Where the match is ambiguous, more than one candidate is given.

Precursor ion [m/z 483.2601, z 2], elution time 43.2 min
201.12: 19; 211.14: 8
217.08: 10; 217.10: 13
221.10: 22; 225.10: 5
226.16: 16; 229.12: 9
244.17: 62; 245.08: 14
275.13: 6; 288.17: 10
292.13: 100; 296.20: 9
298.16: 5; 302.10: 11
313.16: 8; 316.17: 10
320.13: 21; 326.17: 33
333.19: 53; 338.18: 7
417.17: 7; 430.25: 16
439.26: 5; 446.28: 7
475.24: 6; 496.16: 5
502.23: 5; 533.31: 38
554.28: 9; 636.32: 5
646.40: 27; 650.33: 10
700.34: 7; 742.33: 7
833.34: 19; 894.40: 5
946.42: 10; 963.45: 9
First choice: (+57.02)-DFISIWK, about even / D(+57.02)FISIWK, less likely
Observed mass: 964.506 Da
Ion assignments for the first candidate:
- 201.12: internal IS
- 292.13: a2
- 316.17: y2-NH3
- 320.13: b2
- 333.19: y2
- 446.28: y3
- 502.23: b4-H2O
- 533.31: y4
- 646.40: y5

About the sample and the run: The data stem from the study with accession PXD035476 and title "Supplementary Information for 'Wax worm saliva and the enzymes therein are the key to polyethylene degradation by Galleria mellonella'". Origin (species): Galleria mellonella. Sample conditions: material: saliva; time: larva; medium: beeswax. The sample was digested using trypsin. Acquisition instrument: Q Exactive HF.